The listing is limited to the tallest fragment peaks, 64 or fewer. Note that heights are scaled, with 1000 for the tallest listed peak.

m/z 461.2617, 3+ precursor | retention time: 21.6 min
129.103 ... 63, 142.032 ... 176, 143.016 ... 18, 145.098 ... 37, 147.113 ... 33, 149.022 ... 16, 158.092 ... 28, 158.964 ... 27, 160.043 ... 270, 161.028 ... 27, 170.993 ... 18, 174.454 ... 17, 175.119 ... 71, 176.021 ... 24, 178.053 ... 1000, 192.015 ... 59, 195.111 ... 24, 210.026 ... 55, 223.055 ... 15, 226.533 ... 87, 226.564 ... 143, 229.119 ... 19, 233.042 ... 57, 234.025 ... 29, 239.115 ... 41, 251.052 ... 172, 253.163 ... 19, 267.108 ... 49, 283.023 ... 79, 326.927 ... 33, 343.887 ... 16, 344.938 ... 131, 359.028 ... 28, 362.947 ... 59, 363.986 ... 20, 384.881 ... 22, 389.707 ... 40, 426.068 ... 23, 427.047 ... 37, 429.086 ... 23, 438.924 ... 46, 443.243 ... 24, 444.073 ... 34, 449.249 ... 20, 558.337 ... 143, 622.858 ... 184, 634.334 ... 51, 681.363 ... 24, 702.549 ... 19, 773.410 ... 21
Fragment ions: 175.119 (y1 +R); 634.334 (y5); 558.337 (y9^2); 622.858 (y10^2 +E); 267.108 (b2 +HE); 158.092 (y1-17); 773.410 (y6-17); 239.115 (a2)
Likeliest peptide: HEVLLRPQYAR
Conf.: 90%
Modifications: none
Formula: C62H100N20O16
Explained intensity: 16%
Bonds covered: 4 of 10
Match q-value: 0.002
Residues the ladder does not order: V3-R6, P7-A10

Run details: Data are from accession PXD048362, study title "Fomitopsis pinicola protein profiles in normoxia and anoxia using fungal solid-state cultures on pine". Species of origin: Fomitopsis pinicola. Proteins were subjected to digestion with trypsin. Data acquired on Orbitrap Exploris 480.